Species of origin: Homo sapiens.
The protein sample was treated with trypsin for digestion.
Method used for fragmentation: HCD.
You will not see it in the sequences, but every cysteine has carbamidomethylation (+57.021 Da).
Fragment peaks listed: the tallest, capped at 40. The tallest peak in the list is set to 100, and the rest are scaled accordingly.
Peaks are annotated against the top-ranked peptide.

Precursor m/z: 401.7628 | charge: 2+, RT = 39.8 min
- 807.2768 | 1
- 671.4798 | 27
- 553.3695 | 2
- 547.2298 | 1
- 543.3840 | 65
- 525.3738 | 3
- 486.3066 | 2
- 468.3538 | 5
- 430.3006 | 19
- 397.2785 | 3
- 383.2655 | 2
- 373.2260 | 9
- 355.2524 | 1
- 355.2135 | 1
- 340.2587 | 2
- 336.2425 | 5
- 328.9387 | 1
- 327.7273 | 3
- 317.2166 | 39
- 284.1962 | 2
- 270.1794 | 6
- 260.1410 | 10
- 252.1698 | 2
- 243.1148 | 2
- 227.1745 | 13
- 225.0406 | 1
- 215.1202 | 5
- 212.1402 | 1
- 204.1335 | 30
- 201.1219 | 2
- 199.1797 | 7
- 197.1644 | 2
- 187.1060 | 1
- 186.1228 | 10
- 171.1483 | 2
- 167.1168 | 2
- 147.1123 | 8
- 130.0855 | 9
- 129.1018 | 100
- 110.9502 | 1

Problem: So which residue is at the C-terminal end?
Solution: Lysine, i.e. K.

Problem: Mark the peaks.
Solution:
- y_1, 147.1123
- y_2, 204.1335
- y_3, 317.2166
- y_4, 430.3006
- y_5, 543.3840
- y_6, 671.4798
- y_6^2, 336.2425
- b_2, 260.1410
- b_3, 373.2260
- b_4, 486.3066
- y_1-H2O, 129.1018
- y_1-NH3, 130.0855
- y_2-H2O, 186.1228
- y_2-NH3, 187.1060
- y_6-NH3^2, 327.7273
- b_2-NH3, 243.1148
- b_3-H2O, 355.2135
- int LL-CO, 199.1797
- int LL, 227.1745
- int LLG, 284.1962
- int LLL, 340.2587
- int LLLG, 397.2785
- int KLLL, 468.3538

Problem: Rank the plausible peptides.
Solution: MKLLLGK (99%)

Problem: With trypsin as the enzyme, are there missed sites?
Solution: 1 in total, after K2.

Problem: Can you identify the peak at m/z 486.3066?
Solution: At m/z 486.3066: b_4, corresponding to the first 4 residues (MKLL), charge 1+.